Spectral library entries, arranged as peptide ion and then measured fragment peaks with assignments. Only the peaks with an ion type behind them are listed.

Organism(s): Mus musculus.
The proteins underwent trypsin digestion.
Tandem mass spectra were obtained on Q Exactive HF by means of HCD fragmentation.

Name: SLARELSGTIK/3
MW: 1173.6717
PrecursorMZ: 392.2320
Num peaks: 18
102.056 4 imm E
129.102 32 y1-H2O+
130.086 25 y1-NH3+
147.113 35 y1+
173.129 100 a2+
201.124 14 b2+
260.197 9 y2+
357.191 3 internal ARE
374.213 3 y7++
418.268 3 y4+
452.269 4 y8++
470.273 3 internal LARE
478.782 11 y9-H2O++
487.786 73 y9++
505.299 9 y5+
529.311 3 a5+
544.327 9 y10++
557.303 7 b5+
ID confidence: 0.99

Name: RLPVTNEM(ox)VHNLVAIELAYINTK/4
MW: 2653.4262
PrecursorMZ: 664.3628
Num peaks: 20
102.056 34 imm E
110.072 25 imm H
129.102 30 y1-H2O+
130.086 16 y1-NH3+
136.076 40 imm Y
147.113 34 y1+
157.134 12 internal AI-CO
185.129 14 internal AI
362.205 18 y3+
475.288 19 y4+
638.353 43 y5+
654.333 45 b11++
709.389 52 y6+
710.873 61 b12++
760.410 60 b13++
795.927 100 b14++
822.478 27 y7+
852.471 26 b15++
916.990 43 b16++
951.516 17 y8+
ID confidence: 0.99